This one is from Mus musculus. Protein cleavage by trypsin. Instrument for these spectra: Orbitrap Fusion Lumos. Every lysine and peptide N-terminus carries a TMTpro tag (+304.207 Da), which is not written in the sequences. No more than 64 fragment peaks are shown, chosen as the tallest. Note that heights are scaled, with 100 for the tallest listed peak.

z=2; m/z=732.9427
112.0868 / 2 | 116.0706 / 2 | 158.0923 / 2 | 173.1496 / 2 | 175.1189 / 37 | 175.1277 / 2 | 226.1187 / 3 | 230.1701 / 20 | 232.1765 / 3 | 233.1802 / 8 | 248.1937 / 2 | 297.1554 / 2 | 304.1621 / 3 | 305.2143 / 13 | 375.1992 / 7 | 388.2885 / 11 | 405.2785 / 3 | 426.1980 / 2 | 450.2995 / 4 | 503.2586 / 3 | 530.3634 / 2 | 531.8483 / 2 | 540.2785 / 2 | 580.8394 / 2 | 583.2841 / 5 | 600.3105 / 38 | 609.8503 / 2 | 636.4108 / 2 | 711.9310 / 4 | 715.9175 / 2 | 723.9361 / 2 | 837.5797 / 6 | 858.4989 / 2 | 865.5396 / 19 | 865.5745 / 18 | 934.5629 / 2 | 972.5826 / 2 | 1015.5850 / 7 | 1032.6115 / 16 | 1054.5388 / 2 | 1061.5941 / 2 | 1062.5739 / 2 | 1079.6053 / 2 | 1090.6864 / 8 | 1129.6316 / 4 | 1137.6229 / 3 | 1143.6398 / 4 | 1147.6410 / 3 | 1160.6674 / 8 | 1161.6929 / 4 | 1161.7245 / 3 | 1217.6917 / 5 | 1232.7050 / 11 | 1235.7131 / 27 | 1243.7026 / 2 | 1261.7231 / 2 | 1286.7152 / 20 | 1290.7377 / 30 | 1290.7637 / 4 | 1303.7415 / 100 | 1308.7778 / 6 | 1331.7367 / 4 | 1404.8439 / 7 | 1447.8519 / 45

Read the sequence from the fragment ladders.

With a charge of 2+, the precursor at m/z 732.9427 amounts to 1463.871 Da as a neutral molecule.

Take water plus a proton (19.018) as the start and read the y series from the C-terminus:
y1 175.1189: +156.1011 = R
y2 304.1621: +129.0432 = E
y3 375.1992: +71.0371 = A
y4 503.2586: +128.0594 = Q
y5 600.3105: +97.0519 = P
y6 1032.6115: +432.3010 = K(+304.21)
Spacing between the final y ion and MH+: 432.27 = Q with the terminal +304.21

We read the b series from the N-terminus, starting from a proton (1.007):
b2 865.5745: +864.5672 = a gap (could be K(+304.21) + Q, after taking off the terminal +304.21, in either order)
b4 1090.6864: +225.1119 = a gap (could be P + Q, in either order)
b5 1161.7245: +71.0381 = A
b6 1290.7637: +129.0392 = E
Step from the last b ion to MH+ less water: 156.10 = R

QKPQAER, calculated mass 1463.871 Da, is the peptide that was matched.

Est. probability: 99%
What each peak is:
- 600.31: y5
- 175.12: y1
- 865.57: b2
- 1032.61: y6
- 305.21: whole tag
- 1090.69: b4
- 375.20: y3
- 1015.59: y6-NH3
- 837.58: a2
- 583.28: y5-NH3
- 1290.76: b6
- 304.16: y2
- 405.28: a1
- 1161.72: b5
- 503.26: y4
- 297.16: int. PQA
- 426.20: int. PQAE
- 723.94: p-H2O^2+
- 158.09: y1-NH3
- 112.09: immonium R-NH3